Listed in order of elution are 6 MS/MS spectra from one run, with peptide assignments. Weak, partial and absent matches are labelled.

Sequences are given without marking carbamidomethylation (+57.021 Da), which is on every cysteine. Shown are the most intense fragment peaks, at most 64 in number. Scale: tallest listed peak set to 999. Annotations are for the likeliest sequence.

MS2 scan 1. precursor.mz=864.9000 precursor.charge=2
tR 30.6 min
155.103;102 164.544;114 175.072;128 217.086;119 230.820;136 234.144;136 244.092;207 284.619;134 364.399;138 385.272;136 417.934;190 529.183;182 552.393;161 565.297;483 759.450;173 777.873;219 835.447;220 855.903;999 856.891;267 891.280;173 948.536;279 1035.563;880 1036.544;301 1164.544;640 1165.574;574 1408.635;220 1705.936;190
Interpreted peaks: 234.144 = y2, 565.297 = y5, 835.447 = y7, 948.536 = y8, 1035.563 = y9, 777.873 = y14²⁺, 175.072 = b2, 1408.635 = b13, 244.092 = b3-H2O, 855.903 = precursor-H2O²⁺
Call: SSSSSQ[+0.9840]ESLNRPFSSK
Match confidence: highly likely
Molecular formula: C70H113N21O30
Intensity explained: 50%
From protein: CLIP-associating protein 2 (CLASP2, O75122)
Protein positions: 323-338

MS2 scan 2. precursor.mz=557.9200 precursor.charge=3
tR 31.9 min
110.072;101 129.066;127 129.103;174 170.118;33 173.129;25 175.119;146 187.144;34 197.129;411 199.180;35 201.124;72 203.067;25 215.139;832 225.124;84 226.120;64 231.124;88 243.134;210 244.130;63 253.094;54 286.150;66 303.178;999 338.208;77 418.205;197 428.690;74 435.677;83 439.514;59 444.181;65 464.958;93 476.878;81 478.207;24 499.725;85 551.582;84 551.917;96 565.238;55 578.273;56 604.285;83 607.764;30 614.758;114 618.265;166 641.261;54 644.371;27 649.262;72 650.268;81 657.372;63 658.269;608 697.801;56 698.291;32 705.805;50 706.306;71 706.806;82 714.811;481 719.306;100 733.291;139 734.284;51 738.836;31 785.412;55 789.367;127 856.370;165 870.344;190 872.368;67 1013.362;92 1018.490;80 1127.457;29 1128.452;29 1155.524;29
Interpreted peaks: 175.119 = y1, 303.178 = y2, 243.134 = b2, 286.150 = y2-NH3, 706.306 = y11-NH3²⁺, 225.124 = b2-H2O, 338.208 = b3-H2O, 215.139 = a2, 551.917 = precursor-NH3³⁺, 110.072 = Imm-H, 706.806 = y11-NH3²⁺ 13C
Call: EILSDDKHDWEQR as its M+1 isotope
Match confidence: more likely than not

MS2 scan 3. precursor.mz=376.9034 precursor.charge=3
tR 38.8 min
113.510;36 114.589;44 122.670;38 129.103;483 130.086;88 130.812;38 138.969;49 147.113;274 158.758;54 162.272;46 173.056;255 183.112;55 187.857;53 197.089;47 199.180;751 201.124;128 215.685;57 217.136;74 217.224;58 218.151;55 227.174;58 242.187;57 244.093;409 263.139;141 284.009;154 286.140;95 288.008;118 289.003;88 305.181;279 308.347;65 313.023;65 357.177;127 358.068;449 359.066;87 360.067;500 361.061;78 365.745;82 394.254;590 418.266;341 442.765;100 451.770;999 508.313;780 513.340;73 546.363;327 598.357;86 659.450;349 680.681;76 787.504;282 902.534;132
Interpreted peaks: 147.113 = y1, 218.151 = y2, 305.181 = y3, 418.266 = y4, 546.363 = y5, 659.450 = y6, 365.745 = y7²⁺, 787.504 = y8, 394.254 = y8²⁺, 902.534 = y9, 451.770 = y9²⁺, 508.313 = y10²⁺, 227.174 = b2, 129.103 = y1-H2O, 130.086 = y1-NH3, 201.124 = y2-NH3, 442.765 = y9-H2O²⁺, 199.180 = a2, 173.056 = DG internal, 242.187 = LK internal, 244.093 = DGA internal, 286.140 = LDG internal, 357.177 = LDGA internal
Call: LLDGALKLSAK
Match confidence: almost certain
Molecular formula: C51H93N13O15
Intensity explained: 73%
From protein: CLIP-associating protein 2 (CLASP2, O75122)
Protein positions: 136-146

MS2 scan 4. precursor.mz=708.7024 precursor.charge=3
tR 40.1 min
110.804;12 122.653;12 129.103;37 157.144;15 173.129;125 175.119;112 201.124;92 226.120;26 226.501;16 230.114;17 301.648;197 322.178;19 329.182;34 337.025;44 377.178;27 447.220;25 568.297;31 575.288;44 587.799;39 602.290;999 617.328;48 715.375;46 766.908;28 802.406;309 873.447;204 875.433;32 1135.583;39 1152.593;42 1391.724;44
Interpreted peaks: 175.119 = y1, 377.178 = y3, 602.290 = y5, 301.648 = y5²⁺, 715.375 = y6, 802.406 = y7, 873.447 = y8, 201.124 = b2, 329.182 = b3, 1152.593 = b11, 575.288 = b5-H2O, 617.328 = b12-H2O²⁺, 1391.724 = b14-H2O, 173.129 = a2, 226.120 = PQ internal, 230.114 = QT internal
Call: SLQTYLKSSGSVASLPQSDR
Match confidence: highly likely
Molecular formula: C90H150N26O33
Intensity explained: 87%
From protein: CLIP-associating protein 2 (CLASP2, O75122)
Protein positions: 303-322

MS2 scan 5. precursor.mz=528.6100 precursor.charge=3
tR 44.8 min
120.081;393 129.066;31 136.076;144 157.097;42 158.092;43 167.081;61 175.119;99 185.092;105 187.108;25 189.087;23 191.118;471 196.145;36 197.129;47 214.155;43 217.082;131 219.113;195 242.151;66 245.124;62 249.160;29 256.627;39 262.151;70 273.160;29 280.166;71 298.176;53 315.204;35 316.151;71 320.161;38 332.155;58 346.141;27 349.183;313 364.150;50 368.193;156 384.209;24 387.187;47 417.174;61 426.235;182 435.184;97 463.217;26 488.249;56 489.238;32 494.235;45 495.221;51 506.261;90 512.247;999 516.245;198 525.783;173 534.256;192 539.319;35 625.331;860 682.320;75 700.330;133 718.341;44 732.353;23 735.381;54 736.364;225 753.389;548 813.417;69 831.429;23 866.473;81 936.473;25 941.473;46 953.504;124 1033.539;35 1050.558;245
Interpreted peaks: 175.119 = y1, 262.151 = y2, 349.183 = y3, 512.247 = y4, 256.627 = y4²⁺, 625.331 = y5, 753.389 = y6, 866.473 = y7, 953.504 = y8, 1050.558 = y9, 525.783 = y9²⁺, 219.113 = b2, 320.161 = b3, 435.184 = b4, 534.256 = b5, 718.341 = b7, 831.429 = b8, 158.092 = y1-NH3, 245.124 = y2-NH3, 332.155 = y3-NH3, 494.235 = y4-H2O, 495.221 = y4-NH3, 735.381 = y6-H2O, 736.364 = y6-NH3, 368.193 = y6-H2O²⁺, 936.473 = y8-NH3, 1033.539 = y9-NH3, 417.174 = b4-H2O, 516.245 = b5-H2O, 700.330 = b7-H2O, 813.417 = b8-H2O, 941.473 = b9-H2O, 191.118 = a2, 506.261 = a5, 157.097 = PS-CO internal, 167.081 = PS-H2O internal, 185.092 = PS internal, 189.087 = TD-CO internal, 197.129 = VP internal, 214.155 = IQ-CO internal, 217.082 = TD internal, 242.151 = IQ internal, 280.166 = PSI-H2O internal, 298.176 = PSI internal, 316.151 = TDV internal, 346.141 = FTD-H2O internal, 364.150 = FTD internal, 426.235 = PSIQ internal, 463.217 = FTDV internal, 539.319 = PSIQI internal, 120.081 = Imm-F, 136.076 = Imm-Y
Call: AFTDVPSIQIYSSR
Match confidence: highly likely
Molecular formula: C71H110N18O23
Intensity explained: 94%
From protein: CLIP-associating protein 2 (CLASP2, O75122)
Protein positions: 73-86

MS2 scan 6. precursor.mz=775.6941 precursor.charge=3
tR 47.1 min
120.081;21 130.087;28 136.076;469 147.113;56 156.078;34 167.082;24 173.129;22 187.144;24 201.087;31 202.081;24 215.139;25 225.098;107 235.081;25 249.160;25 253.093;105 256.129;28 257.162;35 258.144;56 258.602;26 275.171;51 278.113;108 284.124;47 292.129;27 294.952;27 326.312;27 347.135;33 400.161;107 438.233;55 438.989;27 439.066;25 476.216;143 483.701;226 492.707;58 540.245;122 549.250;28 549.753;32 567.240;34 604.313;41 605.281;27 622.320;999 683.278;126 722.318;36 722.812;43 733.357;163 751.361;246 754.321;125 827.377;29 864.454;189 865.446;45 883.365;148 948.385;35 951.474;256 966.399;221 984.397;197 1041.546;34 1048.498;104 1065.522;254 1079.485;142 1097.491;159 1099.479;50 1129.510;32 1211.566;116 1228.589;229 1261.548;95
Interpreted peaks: 147.113 = y1, 275.171 = y2, 438.233 = y3, 622.320 = y5, 751.361 = y6, 864.454 = y7, 951.474 = y8, 1065.522 = y9, 1228.589 = y10, 253.093 = b2, 400.161 = b3, 683.278 = b6, 754.321 = b7, 883.365 = b8, 984.397 = b9, 492.707 = b9²⁺, 1097.491 = b10, 549.250 = b10²⁺, 130.087 = y1-NH3, 257.162 = y2-H2O, 258.144 = y2-NH3, 604.313 = y5-H2O, 733.357 = y6-H2O, 1048.498 = y9-NH3, 1211.566 = y10-NH3, 235.081 = b2-H2O, 966.399 = b9-H2O, 483.701 = b9-H2O²⁺, 1079.485 = b10-H2O, 540.245 = b10-H2O²⁺, 722.318 = b13-H2O²⁺, 722.812 = b13-NH3²⁺, 225.098 = a2, 187.144 = TL-CO internal, 201.087 = EA internal, 202.081 = NS internal, 215.139 = TL internal, 278.113 = YN internal, 284.124 = PGE internal, 292.129 = YQ internal, 476.216 = PSYQ internal, 120.081 = Imm-F, 136.076 = Imm-Y, 549.753 = b10²⁺ 13C
Call: N[+0.9840]HFPGEAETLYNSLEPSYQK
Match confidence: almost certain
Molecular formula: C104H149N25O36
Intensity explained: 89%
From protein: CLIP-associating protein 2 (CLASP2, O75122)
Protein positions: 283-302

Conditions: The specimen is from Homo sapiens. Digestion of the proteins employed trypsin. Fragmented by HCD.